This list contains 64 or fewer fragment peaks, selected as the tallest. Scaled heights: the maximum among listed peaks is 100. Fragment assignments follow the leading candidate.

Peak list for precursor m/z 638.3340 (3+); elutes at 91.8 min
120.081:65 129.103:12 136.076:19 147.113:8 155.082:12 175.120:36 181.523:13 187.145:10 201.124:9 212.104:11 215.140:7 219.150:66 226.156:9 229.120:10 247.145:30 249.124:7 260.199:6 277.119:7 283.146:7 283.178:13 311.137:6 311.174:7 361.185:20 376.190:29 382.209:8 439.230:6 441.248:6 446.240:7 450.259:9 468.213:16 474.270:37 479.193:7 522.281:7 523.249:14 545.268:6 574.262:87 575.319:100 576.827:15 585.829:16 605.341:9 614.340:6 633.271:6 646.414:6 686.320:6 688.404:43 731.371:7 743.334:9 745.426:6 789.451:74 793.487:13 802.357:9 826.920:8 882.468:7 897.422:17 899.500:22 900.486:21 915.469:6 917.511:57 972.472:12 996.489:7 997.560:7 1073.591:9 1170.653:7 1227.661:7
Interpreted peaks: 120.081 (Imm-F); 136.076 (Imm-Y); 155.082 (internal GP); 175.120 (y1); 187.145 (internal TL-CO); 201.124 (internal VE-CO); 212.104 (internal GPG); 215.140 (internal TL); 219.150 (a2); 229.120 (internal VE); 247.145 (b2); 249.124 (internal EF-CO); 277.119 (internal EF); 311.174 (internal GPGV); 361.185 (y3); 376.190 (b3); 382.209 (internal PGVQ); 450.259 (y8-H2O 2+); 474.270 (y4); 523.249 (b4); 575.319 (y5); 576.827 (y11-H2O 2+); 585.829 (y11 2+); 605.341 (y12-H2O 2+); 614.340 (y12 2+); 686.320 (b5); 688.404 (y6); 743.334 (b6); 789.451 (y7); 897.422 (b8); 899.500 (y8-H2O); 900.486 (y8-NH3); 917.511 (y8); 996.489 (b9); 1073.591 (y10); 1170.653 (y11); 1227.661 (y12)
Ranked matches:
#1 FVEFYGPGVQTLTLADR (99%)
Mods: none; Calculated mass: 1911.9731 Da; Error: +3.7 ppm; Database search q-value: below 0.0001; Organism: Toxoplasma gondii; Neutral mass: 1911.980 Da; Order not shown by the fragments: F1-V2, A15-D16

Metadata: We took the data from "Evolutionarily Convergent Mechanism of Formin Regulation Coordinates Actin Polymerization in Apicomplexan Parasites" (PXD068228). Organism(s): Toxoplasma gondii ME49. Recorded for this sample: strain: ME49; extract: in-gel tryptic digest. Proteolysis: trypsin. Instrument for these spectra: Orbitrap Eclipse.